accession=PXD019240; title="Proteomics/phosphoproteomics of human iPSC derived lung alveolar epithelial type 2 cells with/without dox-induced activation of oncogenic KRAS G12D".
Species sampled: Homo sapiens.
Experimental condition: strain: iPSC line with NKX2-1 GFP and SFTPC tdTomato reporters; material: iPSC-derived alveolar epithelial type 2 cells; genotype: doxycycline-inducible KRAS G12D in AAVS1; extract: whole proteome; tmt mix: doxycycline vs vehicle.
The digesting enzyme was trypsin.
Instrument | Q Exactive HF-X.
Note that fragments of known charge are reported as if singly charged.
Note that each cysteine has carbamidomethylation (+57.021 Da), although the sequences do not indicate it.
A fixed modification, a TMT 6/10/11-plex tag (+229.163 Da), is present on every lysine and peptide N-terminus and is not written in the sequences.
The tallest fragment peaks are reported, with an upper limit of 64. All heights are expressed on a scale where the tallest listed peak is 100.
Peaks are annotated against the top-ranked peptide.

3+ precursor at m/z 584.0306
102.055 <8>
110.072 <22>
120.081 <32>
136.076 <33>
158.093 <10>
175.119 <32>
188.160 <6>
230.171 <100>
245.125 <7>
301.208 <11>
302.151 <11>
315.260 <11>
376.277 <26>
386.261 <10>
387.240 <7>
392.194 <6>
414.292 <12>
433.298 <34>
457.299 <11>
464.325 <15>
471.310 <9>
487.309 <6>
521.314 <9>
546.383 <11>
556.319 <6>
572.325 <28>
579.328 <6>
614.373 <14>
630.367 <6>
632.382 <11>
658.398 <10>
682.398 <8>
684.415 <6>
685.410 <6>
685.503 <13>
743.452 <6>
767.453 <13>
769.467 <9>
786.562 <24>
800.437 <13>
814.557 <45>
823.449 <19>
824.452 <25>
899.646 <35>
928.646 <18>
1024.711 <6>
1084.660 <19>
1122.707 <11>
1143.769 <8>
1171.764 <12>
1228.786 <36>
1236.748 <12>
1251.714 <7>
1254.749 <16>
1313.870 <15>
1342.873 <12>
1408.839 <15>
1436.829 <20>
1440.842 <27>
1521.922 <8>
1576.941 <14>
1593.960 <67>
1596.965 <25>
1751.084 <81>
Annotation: 230.171 -> cleaved tag, 814.557 -> b3, 1228.786 -> b7, 120.081 -> immonium F, 175.119 -> y1, 786.562 -> a3, 823.449 -> y7, 464.325 -> b4++, 1171.764 -> b6, 457.299 -> b2, 315.260 -> a1, 302.151 -> PFG internal, 158.093 -> y1-NH3, 1143.769 -> a6, 245.125 -> y2-NH3, 579.328 -> y5, 392.194 -> y3-NH3
Sequence: INKIPFGIFSR 0.99
Chemical formula: C78[13C]8H138N18[15N]2O18 | Theoretical neutral mass: 1749.0707 Da | Error: -0.4 ppm | Bonds covered: 6 of 10